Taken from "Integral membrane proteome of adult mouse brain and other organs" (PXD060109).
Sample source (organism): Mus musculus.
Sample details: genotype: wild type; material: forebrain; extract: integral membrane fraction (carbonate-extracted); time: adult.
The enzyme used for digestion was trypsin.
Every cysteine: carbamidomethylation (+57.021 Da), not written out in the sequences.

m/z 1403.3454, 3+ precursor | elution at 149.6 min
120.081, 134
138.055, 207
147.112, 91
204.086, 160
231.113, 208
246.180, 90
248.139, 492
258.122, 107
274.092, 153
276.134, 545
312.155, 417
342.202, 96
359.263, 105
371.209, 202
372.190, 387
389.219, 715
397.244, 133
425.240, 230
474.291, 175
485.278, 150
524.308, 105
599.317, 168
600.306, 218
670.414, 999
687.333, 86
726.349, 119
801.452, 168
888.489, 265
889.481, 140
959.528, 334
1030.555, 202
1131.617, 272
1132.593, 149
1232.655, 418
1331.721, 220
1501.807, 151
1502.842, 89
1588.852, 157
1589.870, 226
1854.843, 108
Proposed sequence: QFLLDSGYFSDNILCHFCASMISGLVTTAASMPVDIVK
ID confidence: good, 90%
Elemental formula: C187H291N45O57S4; Precursor error: +0.1 ppm; Bonds covered: 16 of 37; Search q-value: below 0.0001; Protein match: Mitochondrial 2-oxoglutarate/malate carrier protein (Slc25a11, Q9CR62); Taxon: Mus musculus; Residues the ladder does not order: Q1-F2, L4-I22, G24-L25, P33-V34
Peaks accounted for: 120.081 Imm-F, 147.112 y1, 246.180 y2, 248.139 a2, 258.122 b2-H2O, 276.134 b2, 312.155 PVD internal, 342.202 LLD internal, 359.263 y3, 371.209 b3-H2O, 372.190 b3-NH3, 389.219 b3, 425.240 PVDI internal, 474.291 y4, 485.278 b4-NH3, 524.308 PVDIV internal, 599.317 b5-H2O, 600.306 b5-NH3, 670.414 y6, 687.333 b6-NH3, 801.452 y7, 888.489 y8, 959.528 y9, 1030.555 y10, 1131.617 y11, 1232.655 y12, 1331.721 y13, 1501.807 y15, 1588.852 y16